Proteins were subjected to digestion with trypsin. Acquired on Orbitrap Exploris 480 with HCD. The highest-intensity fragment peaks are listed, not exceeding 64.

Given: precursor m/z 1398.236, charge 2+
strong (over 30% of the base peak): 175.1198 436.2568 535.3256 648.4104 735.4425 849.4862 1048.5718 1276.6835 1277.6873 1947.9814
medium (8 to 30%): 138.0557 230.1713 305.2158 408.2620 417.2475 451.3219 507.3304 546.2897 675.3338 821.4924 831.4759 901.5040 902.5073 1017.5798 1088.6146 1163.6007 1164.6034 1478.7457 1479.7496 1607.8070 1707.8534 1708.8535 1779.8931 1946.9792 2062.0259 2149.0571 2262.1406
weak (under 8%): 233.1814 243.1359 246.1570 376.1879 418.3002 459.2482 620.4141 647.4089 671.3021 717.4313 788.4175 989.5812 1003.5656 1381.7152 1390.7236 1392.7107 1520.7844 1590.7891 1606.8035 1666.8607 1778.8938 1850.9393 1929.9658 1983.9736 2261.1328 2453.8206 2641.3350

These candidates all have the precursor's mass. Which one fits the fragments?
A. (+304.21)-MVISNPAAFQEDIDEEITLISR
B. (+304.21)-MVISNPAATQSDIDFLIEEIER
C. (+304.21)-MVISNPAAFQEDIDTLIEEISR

B fits best. Matching b and y ions: 13 for A, 22 for B and 13 for C.

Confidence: confident
Peak identities: 175.1198 y1, 243.1359 internal IE, 305.2158 intact tag, 376.1879 internal IDF, 408.2620 a1, 417.2475 y3, 436.2568 b1, 507.3304 a2, 535.3256 b2, 546.2897 y4, 620.4141 a3, 648.4104 b3, 675.3338 y5, 717.4313 b4-H2O, 735.4425 b4, 788.4175 y6, 821.4924 a5, 831.4759 b5-H2O, 849.4862 b5, 901.5040 y7, 902.5073 y7 iso1, 989.5812 a7, 1017.5798 b7, 1048.5718 y8, 1088.6146 b8, 1163.6007 y9, 1164.6034 y9 iso1, 1276.6835 y10, 1277.6873 y10 iso1, 1478.7457 y12, 1479.7496 y12 iso1, 1606.8035 y13, 1607.8070 y13 iso1, 1707.8534 y14, 1708.8535 y14 iso1, 1778.8938 y15, 1929.9658 y17-NH3, 1946.9792 y17, 2261.1328 y20, 2262.1406 y20 iso1